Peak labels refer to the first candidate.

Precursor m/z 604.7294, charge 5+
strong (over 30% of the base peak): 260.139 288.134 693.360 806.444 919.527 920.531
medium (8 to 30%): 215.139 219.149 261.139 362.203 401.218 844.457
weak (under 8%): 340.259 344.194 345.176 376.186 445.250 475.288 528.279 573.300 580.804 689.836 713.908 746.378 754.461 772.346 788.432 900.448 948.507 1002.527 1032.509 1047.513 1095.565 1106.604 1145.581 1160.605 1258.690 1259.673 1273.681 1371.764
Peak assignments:
528.279: y4
772.346: y6 +ED
900.448: y7 +K
1047.513: y8 +F
1160.605: y9 +L
580.804: y9^2
1273.681: y10 +I
844.457: y21^3
376.186: b3 +FVE
219.149: a2
First choice: FVEIPGQKYKDTNLLILFKEDYFAK (good, 90%)
PTMs: none | Monoisotopic mass: 3018.6106 Da | Precursor mass error: -0.0 ppm | Protein match: Lupus La protein homolog (Ssb, P32067) | Protein positions: 167-191 | Species: Mus musculus | Measured neutral mass: 3018.611 Da | Order not fixed by the main ion series: F1-E3, P5-L15, E20-D21, Y22-K25
Likely also present: TWLLSMIQSK (2+), giving b2 288.134, y3 362.203, b3 401.218, y4 475.288, y6 693.360, y7 806.444, y8 919.527

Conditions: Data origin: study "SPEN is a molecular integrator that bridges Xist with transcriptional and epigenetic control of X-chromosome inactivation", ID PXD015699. Sample from Mus musculus. Experimental condition: material: nuclear extract; extract: GFP-trap immunoprecipitate. The peptides come from proteins digested with trypsin. For these measurements the instrument was Q Exactive HF-X and fragmentation was done by HCD.